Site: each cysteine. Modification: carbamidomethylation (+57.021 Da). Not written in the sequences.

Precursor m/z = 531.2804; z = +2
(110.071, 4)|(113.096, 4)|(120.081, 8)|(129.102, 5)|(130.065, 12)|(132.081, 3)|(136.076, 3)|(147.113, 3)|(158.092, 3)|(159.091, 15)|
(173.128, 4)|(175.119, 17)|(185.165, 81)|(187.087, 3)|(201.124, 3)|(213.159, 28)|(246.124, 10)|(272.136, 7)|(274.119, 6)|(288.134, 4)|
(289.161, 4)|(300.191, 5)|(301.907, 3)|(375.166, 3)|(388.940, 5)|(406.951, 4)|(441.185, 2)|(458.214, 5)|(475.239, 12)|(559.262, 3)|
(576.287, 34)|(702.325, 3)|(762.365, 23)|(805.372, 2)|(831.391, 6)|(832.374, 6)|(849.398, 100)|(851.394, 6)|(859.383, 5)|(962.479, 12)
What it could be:
1. VLSWTWNR (firm)
Formula: C50H72N14O12 | Error: +0.8 ppm | Share of listed intensity explained: 84% | Backbone bonds with an ion: 7 of 7 | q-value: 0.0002 | Order not fixed by the main ion series: none
Annotated peaks:
175.119	y1
289.161	y2
475.239	y3
576.287	y4
762.365	y5
849.398	y6
962.479	y7
213.159	b2
300.191	b3
158.092	y1-17
272.136	y2-17
458.214	y3-17
559.262	y4-17
831.391	y6-18
832.374	y6-17
185.165	a2
173.128	internal LS-28
201.124	internal LS
246.124	internal SW-28
274.119	internal SW
288.134	internal WT
375.166	internal SWT
159.091	immonium W

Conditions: Cleaved with trypsin. Instrument: Q Exactive, HCD.